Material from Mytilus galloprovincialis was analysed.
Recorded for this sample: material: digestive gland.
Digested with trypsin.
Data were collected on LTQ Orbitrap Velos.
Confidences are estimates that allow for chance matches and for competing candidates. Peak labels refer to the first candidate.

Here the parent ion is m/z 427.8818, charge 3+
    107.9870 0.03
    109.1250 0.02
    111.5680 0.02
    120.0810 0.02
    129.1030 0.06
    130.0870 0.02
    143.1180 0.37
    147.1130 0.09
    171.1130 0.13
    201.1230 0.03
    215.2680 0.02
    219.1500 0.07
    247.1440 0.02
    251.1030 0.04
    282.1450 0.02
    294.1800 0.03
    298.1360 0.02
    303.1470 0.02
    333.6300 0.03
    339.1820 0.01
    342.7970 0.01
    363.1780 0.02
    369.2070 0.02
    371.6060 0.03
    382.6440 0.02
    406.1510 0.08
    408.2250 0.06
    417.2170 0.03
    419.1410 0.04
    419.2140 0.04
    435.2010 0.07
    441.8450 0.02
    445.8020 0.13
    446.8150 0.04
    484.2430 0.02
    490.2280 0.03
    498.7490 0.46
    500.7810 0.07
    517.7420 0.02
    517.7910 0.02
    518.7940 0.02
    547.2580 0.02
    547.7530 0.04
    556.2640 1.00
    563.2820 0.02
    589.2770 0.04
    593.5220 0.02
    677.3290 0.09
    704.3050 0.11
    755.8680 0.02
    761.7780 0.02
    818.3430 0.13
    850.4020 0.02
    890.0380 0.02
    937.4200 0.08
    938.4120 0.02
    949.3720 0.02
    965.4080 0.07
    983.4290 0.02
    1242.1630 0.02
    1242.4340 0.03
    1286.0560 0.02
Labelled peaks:
- 556.2640: y9 2+
- 498.7490: y8 2+
- 143.1180: a2
- 171.1130: b2
- 147.1130: y1
- 677.3290: y6
- 435.2010: internal DYR
- 408.2250: y3
- 129.1030: y1-H2O
- 547.7530: y9-NH3 2+
- 417.2170: y7 2+
- 294.1800: y2
- 120.0810: F immonium
- 547.2580: y9-H2O 2+
- 130.0870: y1-NH3
ID: GLDYRPGDNFK (very strong, 99%)
Precursor mass error: +6.7 ppm | Bond coverage: 7 of 10 | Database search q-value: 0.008 | From protein: Transglutaminase-like domain-containing protein (MGAL_10B086807, A0A8B6H439) | Protein positions: 140-150 | Organism: Mytilus galloprovincialis | Measured neutral mass: 1280.624 Da | Order taken from the database: G1-L2, P6-D8